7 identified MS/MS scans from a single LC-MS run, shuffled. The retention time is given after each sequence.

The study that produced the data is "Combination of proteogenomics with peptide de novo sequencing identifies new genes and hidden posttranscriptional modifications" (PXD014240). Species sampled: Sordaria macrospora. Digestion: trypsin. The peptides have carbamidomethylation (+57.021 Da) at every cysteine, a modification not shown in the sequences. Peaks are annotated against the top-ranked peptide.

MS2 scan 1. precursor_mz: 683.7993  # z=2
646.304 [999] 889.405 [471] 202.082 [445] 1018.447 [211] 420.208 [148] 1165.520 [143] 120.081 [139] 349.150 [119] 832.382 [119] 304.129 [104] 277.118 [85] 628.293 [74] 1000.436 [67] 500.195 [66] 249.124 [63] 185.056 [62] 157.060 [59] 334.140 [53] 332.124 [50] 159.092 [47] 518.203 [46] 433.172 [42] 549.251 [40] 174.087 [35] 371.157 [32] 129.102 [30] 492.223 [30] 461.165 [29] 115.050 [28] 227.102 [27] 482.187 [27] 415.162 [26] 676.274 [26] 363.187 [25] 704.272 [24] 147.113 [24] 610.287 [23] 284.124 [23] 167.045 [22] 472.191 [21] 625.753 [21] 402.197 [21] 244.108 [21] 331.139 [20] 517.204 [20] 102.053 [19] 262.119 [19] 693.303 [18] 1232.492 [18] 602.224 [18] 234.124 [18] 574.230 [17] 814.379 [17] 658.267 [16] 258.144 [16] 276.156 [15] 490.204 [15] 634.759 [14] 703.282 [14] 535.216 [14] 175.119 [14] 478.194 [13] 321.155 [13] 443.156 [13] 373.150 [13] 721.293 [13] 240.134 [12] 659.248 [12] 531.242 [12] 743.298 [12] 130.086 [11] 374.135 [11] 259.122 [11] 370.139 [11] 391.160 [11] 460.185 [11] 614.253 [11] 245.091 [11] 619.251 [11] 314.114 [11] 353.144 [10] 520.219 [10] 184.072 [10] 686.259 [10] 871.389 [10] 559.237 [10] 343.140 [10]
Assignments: 147.113 y1, 276.156 y2, 363.187 y3, 420.208 y4, 549.251 y5, 646.304 y6, 832.382 y7, 889.405 y8, 1018.447 y9, 1165.520 y10, 202.082 b2, 349.150 b3, 478.194 b4, 535.216 b5, 721.293 b6, 129.102 y1-H2O, 130.086 y1-NH3, 258.144 y2-H2O, 402.197 y4-H2O, 531.242 y5-H2O, 628.293 y6-H2O, 814.379 y7-H2O, 871.389 y8-H2O, 1000.436 y9-H2O, 184.072 b2-H2O, 185.056 b2-NH3, 331.139 b3-H2O, 332.124 b3-NH3, 460.185 b4-H2O, 461.165 b4-NH3, 517.204 b5-H2O, 703.282 b6-H2O, 704.272 b6-NH3, 174.087 a2, 321.155 a3, 693.303 a6, 227.102 int(PE), 234.124 int(NF-CO), 244.108 int(GW), 249.124 int(FE-CO), 262.119 int(NF), 277.118 int(FE), 284.124 int(PEG), 334.140 int(FEG), 371.157 int(PEGS), 373.150 int(EGW), 391.160 int(NFE), 500.195 int(PEGSE), 520.219 int(FEGW), 120.081 imm(F), 159.092 imm(W)
Matches: {"SNFEGWPEGSEK": "99%"}
RT: 34.9 min

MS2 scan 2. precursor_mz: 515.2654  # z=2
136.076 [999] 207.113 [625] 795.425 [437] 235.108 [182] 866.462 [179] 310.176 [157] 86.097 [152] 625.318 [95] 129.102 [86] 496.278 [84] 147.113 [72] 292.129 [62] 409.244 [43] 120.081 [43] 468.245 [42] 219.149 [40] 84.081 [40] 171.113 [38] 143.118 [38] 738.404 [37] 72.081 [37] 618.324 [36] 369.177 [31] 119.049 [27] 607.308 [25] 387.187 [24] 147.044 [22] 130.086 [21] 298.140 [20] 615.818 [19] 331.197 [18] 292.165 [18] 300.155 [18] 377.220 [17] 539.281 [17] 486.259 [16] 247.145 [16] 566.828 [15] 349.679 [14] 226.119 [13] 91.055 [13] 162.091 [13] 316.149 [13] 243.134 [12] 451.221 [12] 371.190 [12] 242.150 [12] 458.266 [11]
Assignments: 147.113 y1, 310.176 y2, 409.244 y3, 496.278 y4, 625.318 y5, 738.404 y6, 795.425 y7, 866.462 y8, 235.108 b2, 292.129 b3, 129.102 y1-H2O, 130.086 y1-NH3, 292.165 y2-H2O, 607.308 y5-H2O, 207.113 a2, 143.118 int(GL-CO), 171.113 int(GL), 242.150 int(AGL), 243.134 int(LE), 298.140 int(ESV-H2O), 300.155 int(GLE), 316.149 int(ESV), 371.190 int(AGLE), 387.187 int(GLES), 72.081 imm(V), 84.081 imm(K-NH3), 86.097 imm(L/I), 136.076 imm(Y)
Matches: {"YAGLESVYK": "99%"}
RT: 33.9 min

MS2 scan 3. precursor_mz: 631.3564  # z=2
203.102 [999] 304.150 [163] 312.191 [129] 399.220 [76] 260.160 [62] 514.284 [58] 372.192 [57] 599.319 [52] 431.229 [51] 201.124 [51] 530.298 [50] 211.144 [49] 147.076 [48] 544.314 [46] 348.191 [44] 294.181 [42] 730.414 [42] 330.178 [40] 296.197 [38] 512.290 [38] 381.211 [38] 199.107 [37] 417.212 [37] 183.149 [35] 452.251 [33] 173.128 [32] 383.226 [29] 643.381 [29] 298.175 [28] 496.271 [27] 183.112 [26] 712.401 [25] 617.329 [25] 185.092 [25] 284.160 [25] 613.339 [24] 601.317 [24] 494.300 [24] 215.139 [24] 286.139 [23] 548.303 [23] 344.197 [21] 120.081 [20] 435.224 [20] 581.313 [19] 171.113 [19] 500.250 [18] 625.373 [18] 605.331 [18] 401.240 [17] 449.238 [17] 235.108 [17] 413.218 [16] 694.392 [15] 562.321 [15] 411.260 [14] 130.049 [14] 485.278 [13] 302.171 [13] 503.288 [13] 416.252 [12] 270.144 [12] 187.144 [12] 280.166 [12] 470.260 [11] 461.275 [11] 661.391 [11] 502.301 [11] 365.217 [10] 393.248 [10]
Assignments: 203.102 y2, 304.150 y3, 514.284 y5, 601.317 y6, 201.124 b2, 401.240 b4, 548.303 b5, 661.391 b6, 185.092 y2-H2O, 286.139 y3-H2O, 399.220 y4-H2O, 496.271 y5-H2O, 183.112 b2-H2O, 296.197 b3-H2O, 383.226 b4-H2O, 530.298 b5-H2O, 643.381 b6-H2O, 730.414 b7-H2O, 173.128 a2, 171.113 int(TP-CO), 183.149 int(PI-CO), 187.144 int(TL-CO), 199.107 int(TP), 211.144 int(PI), 215.139 int(TL), 235.108 int(SF), 280.166 int(LSP-H2O), 284.160 int(TLS-H2O), 294.181 int(PIT-H2O), 298.175 int(LSP), 302.171 int(TLS), 312.191 int(PIT), 330.178 int(LSF-H2O), 348.191 int(LSF), 411.260 int(LSPI), 435.224 int(SFLS), 449.238 int(TLSF), 461.275 int(LSFL), 120.081 imm(F)
Matches: {"VTLSFLSPITPS": "99%"}
RT: 94.9 min

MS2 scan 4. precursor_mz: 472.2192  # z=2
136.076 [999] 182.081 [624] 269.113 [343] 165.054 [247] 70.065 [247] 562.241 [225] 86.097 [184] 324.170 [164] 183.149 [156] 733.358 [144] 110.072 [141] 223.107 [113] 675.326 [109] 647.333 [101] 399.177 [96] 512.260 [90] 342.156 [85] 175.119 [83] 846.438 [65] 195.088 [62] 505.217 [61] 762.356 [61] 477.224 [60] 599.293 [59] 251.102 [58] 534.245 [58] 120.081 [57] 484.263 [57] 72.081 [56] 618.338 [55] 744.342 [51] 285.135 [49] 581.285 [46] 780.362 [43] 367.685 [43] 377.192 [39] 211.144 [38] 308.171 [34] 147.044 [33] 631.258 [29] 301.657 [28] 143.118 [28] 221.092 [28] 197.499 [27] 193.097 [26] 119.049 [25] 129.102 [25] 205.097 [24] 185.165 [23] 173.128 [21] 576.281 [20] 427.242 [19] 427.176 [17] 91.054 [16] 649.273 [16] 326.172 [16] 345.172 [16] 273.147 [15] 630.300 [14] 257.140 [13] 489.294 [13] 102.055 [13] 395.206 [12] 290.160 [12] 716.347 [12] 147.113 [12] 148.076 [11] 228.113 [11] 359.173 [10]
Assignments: 182.081 y1, 269.113 y2, 576.281 y5, 780.362 y7, 221.092 b2, 505.217 b4, 562.241 b5, 675.326 b6, 762.356 b7, 251.102 y2-H2O, 744.342 b7-H2O, 193.097 a2, 477.224 a4, 534.245 a5, 647.333 a6, 195.088 int(HG), 205.097 int(GF), 257.140 int(FH-CO), 285.135 int(FH), 308.171 int(HGI), 342.156 int(GFH), 395.206 int(HGIS), 399.177 int(GFHG), 86.097 imm(L/I), 110.072 imm(H), 120.081 imm(F), 136.076 imm(Y)
Matches: {"YGFHGISY": "99%"}
RT: 42.4 min

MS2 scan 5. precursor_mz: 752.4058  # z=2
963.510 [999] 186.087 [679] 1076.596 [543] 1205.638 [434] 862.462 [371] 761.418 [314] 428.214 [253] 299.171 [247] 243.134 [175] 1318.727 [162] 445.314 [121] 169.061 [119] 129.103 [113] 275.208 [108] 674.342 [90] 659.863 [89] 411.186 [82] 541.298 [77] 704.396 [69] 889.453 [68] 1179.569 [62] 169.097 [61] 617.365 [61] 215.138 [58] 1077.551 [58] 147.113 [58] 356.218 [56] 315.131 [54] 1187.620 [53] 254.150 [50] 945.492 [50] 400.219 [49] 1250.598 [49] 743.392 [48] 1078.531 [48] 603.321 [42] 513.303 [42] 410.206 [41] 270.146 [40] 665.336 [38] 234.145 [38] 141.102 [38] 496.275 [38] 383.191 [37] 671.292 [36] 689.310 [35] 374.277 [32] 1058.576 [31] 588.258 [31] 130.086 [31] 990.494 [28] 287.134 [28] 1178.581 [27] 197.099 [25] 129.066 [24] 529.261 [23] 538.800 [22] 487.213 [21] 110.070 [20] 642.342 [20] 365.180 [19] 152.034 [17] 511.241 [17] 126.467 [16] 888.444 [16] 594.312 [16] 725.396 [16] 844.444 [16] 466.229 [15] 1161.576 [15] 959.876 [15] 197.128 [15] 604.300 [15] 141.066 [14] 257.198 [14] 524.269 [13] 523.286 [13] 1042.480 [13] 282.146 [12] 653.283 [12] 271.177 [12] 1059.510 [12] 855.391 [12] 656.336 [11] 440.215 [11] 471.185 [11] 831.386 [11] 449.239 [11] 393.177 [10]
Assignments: 147.113 y1, 275.208 y2, 374.277 y3, 445.314 y4, 617.365 y6, 704.396 y7, 761.418 y8, 862.462 y9, 963.510 y10, 1076.596 y11, 538.800 y11 2+, 1205.638 y12, 603.321 y12 2+, 1318.727 y13, 659.863 y13 2+, 186.087 b2, 299.171 b3, 428.214 b4, 541.298 b5, 642.342 b6, 743.392 b7, 129.103 y1-H2O, 130.086 y1-NH3, 257.198 y2-H2O, 844.444 y9-H2O, 945.492 y10-H2O, 1058.576 y11-H2O, 1187.620 y12-H2O, 594.312 y12-H2O 2+, 169.061 b2-NH3, 282.146 b3-NH3, 410.206 b4-H2O, 411.186 b4-NH3, 523.286 b5-H2O, 524.269 b5-NH3, 1042.480 b11-NH3, 271.177 a3, 400.219 a4, 513.303 a5, 197.128 int(IT-H2O), 215.138 int(IT), 243.134 int(IE), 356.218 int(IEI)
Matches: {"GQIEITTGSGDAVKK": "99%"}
RT: 19.0 min

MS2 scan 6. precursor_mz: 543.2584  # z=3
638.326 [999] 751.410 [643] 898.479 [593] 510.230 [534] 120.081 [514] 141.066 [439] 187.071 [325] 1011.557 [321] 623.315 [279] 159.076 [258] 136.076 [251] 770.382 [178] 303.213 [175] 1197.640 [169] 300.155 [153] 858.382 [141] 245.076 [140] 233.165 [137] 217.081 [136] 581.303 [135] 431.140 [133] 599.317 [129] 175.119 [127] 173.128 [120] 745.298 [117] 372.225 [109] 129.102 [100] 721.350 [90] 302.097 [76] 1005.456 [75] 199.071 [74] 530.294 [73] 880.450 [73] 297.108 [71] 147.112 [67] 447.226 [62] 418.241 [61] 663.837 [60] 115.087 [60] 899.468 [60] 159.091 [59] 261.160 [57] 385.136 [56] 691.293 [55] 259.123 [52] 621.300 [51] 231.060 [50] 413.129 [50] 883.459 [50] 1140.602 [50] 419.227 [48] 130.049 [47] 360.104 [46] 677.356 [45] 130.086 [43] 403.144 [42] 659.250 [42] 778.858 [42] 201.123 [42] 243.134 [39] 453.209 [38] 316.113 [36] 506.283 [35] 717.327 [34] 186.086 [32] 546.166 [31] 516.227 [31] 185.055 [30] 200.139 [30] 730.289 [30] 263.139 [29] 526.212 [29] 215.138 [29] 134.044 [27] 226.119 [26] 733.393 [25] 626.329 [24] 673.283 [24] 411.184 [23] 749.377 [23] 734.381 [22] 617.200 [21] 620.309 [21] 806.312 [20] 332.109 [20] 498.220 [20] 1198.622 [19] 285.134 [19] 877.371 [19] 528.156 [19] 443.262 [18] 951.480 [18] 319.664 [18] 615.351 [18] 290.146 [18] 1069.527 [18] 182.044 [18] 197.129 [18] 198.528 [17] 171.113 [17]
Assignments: 147.112 y1, 303.213 y2, 418.241 y3, 581.303 y4, 638.326 y5, 319.664 y5 2+, 751.410 y6, 898.479 y7, 1011.557 y8, 506.283 y8 2+, 1140.602 y9, 1197.640 y10, 599.317 y10 2+, 663.837 y11 2+, 721.350 y12 2+, 778.858 y13 2+, 187.071 b2, 302.097 b3, 431.140 b4, 617.200 b6, 730.289 b7, 129.102 y1-H2O, 130.086 y1-NH3, 620.309 y5-H2O, 621.300 y5-NH3, 733.393 y6-H2O, 734.381 y6-NH3, 413.129 b4-H2O, 159.076 a2, 403.144 a4, 171.113 int(IG), 215.138 int(EL-CO), 217.081 int(N[Deamidated]E-CO), 231.060 int(DN[Deamidated]), 233.165 int(LF-CO), 243.134 int(EL), 245.076 int(N[Deamidated]E), 261.160 int(LF), 300.155 int(GEL), 316.113 int(EGE), 360.104 int(DN[Deamidated]E), 447.226 int(GELF), 120.081 imm(F), 136.076 imm(Y)
Matches: {"ADN[Deamidated]EGELFIGYDRK": "99%"}
RT: 45.8 min

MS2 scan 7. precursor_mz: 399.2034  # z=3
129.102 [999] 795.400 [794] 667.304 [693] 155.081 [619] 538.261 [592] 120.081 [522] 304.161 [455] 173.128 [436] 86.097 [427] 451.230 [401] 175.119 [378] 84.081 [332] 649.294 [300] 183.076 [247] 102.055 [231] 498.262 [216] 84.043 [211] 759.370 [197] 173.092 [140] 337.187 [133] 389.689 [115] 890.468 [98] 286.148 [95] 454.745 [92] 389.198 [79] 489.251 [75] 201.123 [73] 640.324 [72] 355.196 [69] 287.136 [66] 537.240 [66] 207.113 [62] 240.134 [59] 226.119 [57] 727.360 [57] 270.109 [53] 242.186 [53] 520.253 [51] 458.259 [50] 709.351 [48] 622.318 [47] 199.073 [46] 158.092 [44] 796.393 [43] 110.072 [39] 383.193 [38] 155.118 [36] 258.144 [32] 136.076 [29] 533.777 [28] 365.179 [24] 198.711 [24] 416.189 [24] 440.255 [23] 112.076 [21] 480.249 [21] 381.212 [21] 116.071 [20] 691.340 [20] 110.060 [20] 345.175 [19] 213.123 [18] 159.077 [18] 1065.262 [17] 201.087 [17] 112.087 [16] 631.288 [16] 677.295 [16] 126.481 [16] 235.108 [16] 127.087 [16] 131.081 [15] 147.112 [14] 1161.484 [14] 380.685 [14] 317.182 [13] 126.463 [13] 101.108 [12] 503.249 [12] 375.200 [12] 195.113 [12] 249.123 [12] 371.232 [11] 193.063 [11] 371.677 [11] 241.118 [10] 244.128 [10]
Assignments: 175.119 y1, 304.161 y2, 451.230 y3, 226.119 y3 2+, 538.261 y4, 667.304 y5, 795.400 y6, 454.745 y7 2+, 498.262 y8 2+, 533.777 y9 2+, 201.087 b2, 158.092 y1-NH3, 286.148 y2-H2O, 287.136 y2-NH3, 520.253 y4-H2O, 649.294 y5-H2O, 389.198 y6-H2O 2+, 389.689 y6-NH3 2+, 890.468 y7-H2O, 489.251 y8-H2O 2+, 183.076 b2-H2O, 270.109 b3-H2O, 383.193 b4-H2O, 640.324 b6-H2O, 727.360 b7-H2O, 102.055 a1, 173.092 a2, 131.081 int(AS-CO), 159.077 int(AS), 173.128 int(SL-CO), 201.123 int(SL), 207.113 int(SF-CO), 235.108 int(SF), 240.134 int(KE-H2O), 242.186 int(LK), 258.144 int(KE), 345.175 int(KES), 371.232 int(LKE), 458.259 int(SLKE), 84.043 imm(E-H2O), 84.081 imm(K-NH3), 86.097 imm(L/I), 101.108 imm(K), 112.087 imm(R-NH3), 120.081 imm(F)
Matches: {"EASLKESFER": "99%"}
RT: 15.3 min